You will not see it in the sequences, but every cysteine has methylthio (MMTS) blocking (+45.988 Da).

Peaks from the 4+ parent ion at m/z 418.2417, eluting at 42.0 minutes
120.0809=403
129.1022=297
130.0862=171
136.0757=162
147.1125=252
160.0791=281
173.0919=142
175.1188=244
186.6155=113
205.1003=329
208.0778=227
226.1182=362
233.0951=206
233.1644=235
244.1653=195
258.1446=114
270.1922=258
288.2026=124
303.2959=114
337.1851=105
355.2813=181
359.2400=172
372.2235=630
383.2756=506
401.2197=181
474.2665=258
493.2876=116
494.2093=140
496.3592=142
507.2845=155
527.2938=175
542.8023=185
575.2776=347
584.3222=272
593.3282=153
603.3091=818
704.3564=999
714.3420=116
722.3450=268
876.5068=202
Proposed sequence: RLILENHHATIPQK
Probability: 99%
Not ruled out: nothing close
Elemental formula: C74H124N24O20
Monoisotopic mass: 1668.9424 Da
Explained intensity: 35%
Backbone bonds with an ion: 9 of 13
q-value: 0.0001
Protein match: Pleckstrin homology domain-containing family G member 3 (Plekhg3, Q4VAC9)
Residues: 391-404
Species: Mus musculus
Measured neutral mass: 1668.938 Da
Order taken from the database: R1-L2, E5-H7, P12-Q13
Ion assignments: 147.1125 y1, 372.2235 y3, 186.6155 y3^2, 270.1922 b2, 383.2756 b3, 496.3592 b4, 876.5068 b7, 507.2845 b8^2, 542.8023 b9^2, 593.3282 b10^2, 129.1022 y1-18, 130.0862 y1-17, 258.1446 y2-17, 584.3222 b10-18^2, 355.2813 a3

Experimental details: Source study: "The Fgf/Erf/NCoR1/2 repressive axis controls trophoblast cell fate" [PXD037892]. The sample comes from Mus musculus. Sample conditions: strain: TSGFP trophoblast stem cell line; material: trophoblast stem cells; genotype: Tbl1x-3xFlag overexpression; treatment: PD0325901; dose: 3 µM; extract: anti-FLAG co-immunoprecipitation of nuclear extract, on-bead digest; method: Q Exactive HF. Protease: trypsin. The peptide ions were fragmented by HCD.